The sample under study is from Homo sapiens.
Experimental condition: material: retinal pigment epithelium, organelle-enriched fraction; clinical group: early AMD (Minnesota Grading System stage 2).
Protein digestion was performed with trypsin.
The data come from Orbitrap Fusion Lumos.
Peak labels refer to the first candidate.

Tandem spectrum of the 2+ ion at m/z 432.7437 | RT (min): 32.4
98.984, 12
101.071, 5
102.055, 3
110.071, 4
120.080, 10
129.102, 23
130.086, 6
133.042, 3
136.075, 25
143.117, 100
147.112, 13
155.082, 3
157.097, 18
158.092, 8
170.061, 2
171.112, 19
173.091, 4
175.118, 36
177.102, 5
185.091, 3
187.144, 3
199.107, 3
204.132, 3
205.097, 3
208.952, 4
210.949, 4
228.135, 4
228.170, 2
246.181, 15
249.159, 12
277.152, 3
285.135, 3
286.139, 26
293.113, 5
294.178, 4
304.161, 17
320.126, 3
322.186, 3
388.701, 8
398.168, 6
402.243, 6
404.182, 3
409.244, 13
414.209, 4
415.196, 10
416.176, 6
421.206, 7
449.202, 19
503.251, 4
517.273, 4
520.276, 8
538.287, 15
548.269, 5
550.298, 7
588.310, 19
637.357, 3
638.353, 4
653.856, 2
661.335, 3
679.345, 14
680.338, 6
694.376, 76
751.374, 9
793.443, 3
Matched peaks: 147.112 = y1 +K, 246.181 = y2 +V, 409.244 = y3 +Y, 538.287 = y4 +E, 637.357 = y5 +V, 694.376 = y6 +G, 793.443 = y7 +V, 171.112 = b2 +AV, 228.135 = b3 +G, 129.102 = y1-H2O, 130.086 = y1-NH3, 228.170 = y2-H2O, 520.276 = y4-H2O, 143.117 = a2, 157.097 = int(VG), 286.139 = int(GVE), 293.113 = int(EY), 449.202 = int(GVEY), 102.055 = imm E, 136.075 = imm Y
Best candidate: AVGVEYVK - near certain
PTMs: none
Molecular formula: C40H65N9O12
Matched intensity: 58%
Bond coverage: 7 of 7
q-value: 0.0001
Protein match: Choline dehydrogenase, mitochondrial (CHDH, Q8NE62)
Observed mass: 863.473 Da